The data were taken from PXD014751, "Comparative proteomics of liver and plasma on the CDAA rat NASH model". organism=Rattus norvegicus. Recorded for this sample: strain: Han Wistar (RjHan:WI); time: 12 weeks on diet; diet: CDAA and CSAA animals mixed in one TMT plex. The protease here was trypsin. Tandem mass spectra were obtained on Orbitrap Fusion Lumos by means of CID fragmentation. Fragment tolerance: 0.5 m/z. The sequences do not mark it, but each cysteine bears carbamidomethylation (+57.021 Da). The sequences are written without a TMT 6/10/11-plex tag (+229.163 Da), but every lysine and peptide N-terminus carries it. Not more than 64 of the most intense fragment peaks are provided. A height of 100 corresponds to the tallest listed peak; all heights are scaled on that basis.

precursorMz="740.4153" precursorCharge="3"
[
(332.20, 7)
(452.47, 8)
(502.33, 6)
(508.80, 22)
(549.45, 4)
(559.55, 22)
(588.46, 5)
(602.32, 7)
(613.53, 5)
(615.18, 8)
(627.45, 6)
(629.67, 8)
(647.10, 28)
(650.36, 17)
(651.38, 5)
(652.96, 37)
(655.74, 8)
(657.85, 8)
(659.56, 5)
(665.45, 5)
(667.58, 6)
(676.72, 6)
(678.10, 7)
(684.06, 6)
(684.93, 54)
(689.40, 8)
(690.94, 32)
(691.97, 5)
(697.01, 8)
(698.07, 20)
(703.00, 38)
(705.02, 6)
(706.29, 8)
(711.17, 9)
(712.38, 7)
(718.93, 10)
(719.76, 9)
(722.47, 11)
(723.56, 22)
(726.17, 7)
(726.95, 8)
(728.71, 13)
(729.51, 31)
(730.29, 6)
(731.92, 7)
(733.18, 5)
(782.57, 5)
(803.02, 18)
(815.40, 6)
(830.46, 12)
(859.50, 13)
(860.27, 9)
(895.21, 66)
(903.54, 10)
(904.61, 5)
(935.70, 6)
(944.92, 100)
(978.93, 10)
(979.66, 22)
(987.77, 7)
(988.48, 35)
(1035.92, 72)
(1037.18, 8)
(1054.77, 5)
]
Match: VGYTPGVLTDATAELAVSLL 90%
Mods: only the fixed ones; Molecular formula: C98[13C]4H168N21[15N]O32; Theoretical neutral mass: 2218.2300 Da; Precursor mass error: -2.6 ppm; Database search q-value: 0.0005; Neutral mass: 2218.224 Da; Stretches of unproven order: V1-Y3, P5-V7, L8-T9, D10-T12, A13-E14
Marked peaks:
[
(332.20, 7) = y3
(452.47, 8) = n/a
(502.33, 6) = y5
(508.80, 22) = n/a
(549.45, 4) = b3
(559.55, 22) = b9++
(588.46, 5) = n/a
(602.32, 7) = n/a
(613.53, 5) = n/a
(615.18, 8) = y6
(627.45, 6) = n/a
(629.67, 8) = n/a
(647.10, 28) = n/a
(650.36, 17) = b4
(651.38, 5) = b4 M+1
(652.96, 37) = n/a
(655.74, 8) = n/a
(657.85, 8) = n/a
(659.56, 5) = n/a
(665.45, 5) = n/a
(667.58, 6) = n/a
(676.72, 6) = n/a
(678.10, 7) = n/a
(684.06, 6) = n/a
(684.93, 54) = n/a
(689.40, 8) = n/a
(690.94, 32) = n/a
(691.97, 5) = n/a
(697.01, 8) = n/a
(698.07, 20) = n/a
(703.00, 38) = b12++
(705.02, 6) = n/a
(706.29, 8) = n/a
(711.17, 9) = n/a
(712.38, 7) = n/a
(718.93, 10) = n/a
(719.76, 9) = n/a
(722.47, 11) = n/a
(723.56, 22) = n/a
(726.17, 7) = n/a
(726.95, 8) = n/a
(728.71, 13) = n/a
(729.51, 31) = b13-H2O++ or b5-H2O
(730.29, 6) = n/a
(731.92, 7) = n/a
(733.18, 5) = n/a
(782.57, 5) = n/a
(803.02, 18) = b14++
(815.40, 6) = y8
(830.46, 12) = n/a
(859.50, 13) = b15++
(860.27, 9) = n/a
(895.21, 66) = b16++
(903.54, 10) = b7
(904.61, 5) = b7 M+1
(935.70, 6) = n/a
(944.92, 100) = b17++
(978.93, 10) = b18-H2O++
(979.66, 22) = n/a
(987.77, 7) = n/a
(988.48, 35) = b18++
(1035.92, 72) = b19-H2O++
(1037.18, 8) = n/a
(1054.77, 5) = n/a
]